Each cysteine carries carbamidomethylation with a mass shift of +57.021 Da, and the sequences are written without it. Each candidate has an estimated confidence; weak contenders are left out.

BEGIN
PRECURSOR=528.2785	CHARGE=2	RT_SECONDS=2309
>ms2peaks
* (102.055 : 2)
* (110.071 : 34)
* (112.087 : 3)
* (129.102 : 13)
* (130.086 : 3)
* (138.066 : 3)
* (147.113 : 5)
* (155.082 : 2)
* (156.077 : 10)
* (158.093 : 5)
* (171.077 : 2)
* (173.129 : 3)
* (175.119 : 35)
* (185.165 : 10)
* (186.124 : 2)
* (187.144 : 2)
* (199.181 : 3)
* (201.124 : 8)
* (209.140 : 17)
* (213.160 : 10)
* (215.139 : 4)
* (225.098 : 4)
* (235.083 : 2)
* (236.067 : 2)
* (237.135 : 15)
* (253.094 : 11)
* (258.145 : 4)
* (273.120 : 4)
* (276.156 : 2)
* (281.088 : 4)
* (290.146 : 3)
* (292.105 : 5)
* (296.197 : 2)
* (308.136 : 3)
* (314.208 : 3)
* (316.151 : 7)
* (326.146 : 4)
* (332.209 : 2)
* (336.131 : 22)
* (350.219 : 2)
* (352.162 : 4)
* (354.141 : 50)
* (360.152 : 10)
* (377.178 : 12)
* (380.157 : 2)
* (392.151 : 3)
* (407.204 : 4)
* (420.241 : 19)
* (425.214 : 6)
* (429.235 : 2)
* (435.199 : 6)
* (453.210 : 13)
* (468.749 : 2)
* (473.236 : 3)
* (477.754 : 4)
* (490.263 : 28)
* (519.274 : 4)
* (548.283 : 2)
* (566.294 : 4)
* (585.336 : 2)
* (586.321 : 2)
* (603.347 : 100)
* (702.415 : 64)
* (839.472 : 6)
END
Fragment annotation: 110.071 is H immonium, 112.087 is R-NH3 immonium, 158.093 is y(1)-NH3, 173.129 is int(IS-CO), 175.119 is y(1), 185.165 is int(VI-CO), 201.124 is int(IS), 209.140 is int(HV-CO), 213.160 is int(VI), 225.098 is int(DH-CO), 237.135 is int(HV), 253.094 is int(DH), 273.120 is y(2)-NH3, 290.146 is y(2), 296.197 is int(IIS-H2O), 314.208 is int(IIS), 316.151 is int(ISD), 326.146 is a(3), 336.131 is b(3)-H2O, 350.219 is int(HVI), 352.162 is int(DHV), 354.141 is b(3), 360.152 is y(3)-NH3, 377.178 is y(3), 420.241 is y(7)^2, 425.214 is a(4), 429.235 is int(IISD), 435.199 is b(4)-H2O, 453.210 is b(4), 468.749 is y(8)-H2O^2, 473.236 is y(4)-NH3, 477.754 is y(8)^2, 490.263 is y(4), 519.274 is precursor-H2O^2, 548.283 is b(5)-H2O, 566.294 is b(5), 585.336 is y(5)-H2O, 586.321 is y(5)-NH3, 603.347 is y(5), 702.415 is y(6), 839.472 is y(7)
Top candidate: TDHVIISDR (99%)
Mods: none; Formula: C44H74N14O16; Theoretical neutral mass: 1054.5407 Da; Explained intensity: 87%; Backbone bonds with an ion: 8 of 8; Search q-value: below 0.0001; Protein: Adenylosuccinate synthetase (purA, O68581); Neutral mass: 1054.542 Da

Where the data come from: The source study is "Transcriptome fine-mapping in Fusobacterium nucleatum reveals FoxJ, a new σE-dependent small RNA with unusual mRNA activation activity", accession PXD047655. Source organism: Fusobacterium nucleatum subsp. nucleatum ATCC 23726. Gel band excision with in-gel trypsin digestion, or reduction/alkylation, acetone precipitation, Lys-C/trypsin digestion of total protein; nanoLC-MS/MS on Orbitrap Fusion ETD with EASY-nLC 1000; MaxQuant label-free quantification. Recorded for this sample: strain: ATCC 23726; material: cells; genome: NZ_CP028109.1. Enzyme: trypsin. Data were collected with HCD fragmentation on Orbitrap Fusion.